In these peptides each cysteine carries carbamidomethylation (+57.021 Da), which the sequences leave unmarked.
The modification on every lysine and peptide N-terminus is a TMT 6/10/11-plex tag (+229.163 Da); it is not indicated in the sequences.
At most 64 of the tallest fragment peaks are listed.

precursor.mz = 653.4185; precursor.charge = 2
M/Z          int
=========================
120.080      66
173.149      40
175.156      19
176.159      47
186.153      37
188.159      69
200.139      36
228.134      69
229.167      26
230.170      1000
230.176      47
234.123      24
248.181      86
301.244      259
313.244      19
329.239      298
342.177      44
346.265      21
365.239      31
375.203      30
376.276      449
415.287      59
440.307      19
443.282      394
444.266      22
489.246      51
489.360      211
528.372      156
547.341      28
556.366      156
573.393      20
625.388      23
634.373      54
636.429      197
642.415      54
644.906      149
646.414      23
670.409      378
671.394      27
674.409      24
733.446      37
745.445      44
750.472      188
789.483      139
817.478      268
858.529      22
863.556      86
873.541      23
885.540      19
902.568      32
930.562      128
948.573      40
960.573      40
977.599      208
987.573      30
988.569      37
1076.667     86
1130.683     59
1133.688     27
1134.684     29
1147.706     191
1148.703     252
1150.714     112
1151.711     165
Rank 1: VNLNFIK 0.99
Chemical formula: C56[13C]8H106N12[15N]2O14 | Share of listed intensity explained: 74% | Cleavages seen: 6 of 6 | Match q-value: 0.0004 | Protein: Transient receptor potential cation channel subfamily V member 2 (Trpv2, Q9WUD2) | Neutral mass: 1304.822 Da
Fragment assignments: 120.08 is immonium F, 200.14 is internal NL-CO, 228.13 is internal NL, 230.17 is tag ion, 301.24 is a1+, 329.24 is b1+, 342.18 is internal NLN, 375.20 is internal LNF, 376.28 is y1+, 415.29 is a2+, 443.28 is b2+, 489.25 is internal NLNF, 489.36 is y2+, 528.37 is a3+, 556.37 is b3+, 636.43 is y3+, 642.42 is a4+, 644.91 is parent-NH3++, 670.41 is b4+, 733.45 is y4-NH3+, 750.47 is y4+, 789.48 is a5+, 817.48 is b5+, 863.56 is y5+, 902.57 is a6+, 930.56 is b6+, 960.57 is y6-NH3+, 977.60 is y6+

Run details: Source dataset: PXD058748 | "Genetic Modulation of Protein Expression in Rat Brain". The sample was sourced from Rattus norvegicus. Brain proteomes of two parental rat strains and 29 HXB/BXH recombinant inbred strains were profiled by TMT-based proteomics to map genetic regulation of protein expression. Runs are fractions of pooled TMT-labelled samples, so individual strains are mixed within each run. Sample conditions: material: whole brain. Digestion was done with trypsin. Peptides were fragmented with HCD and the spectra were recorded on Orbitrap Fusion.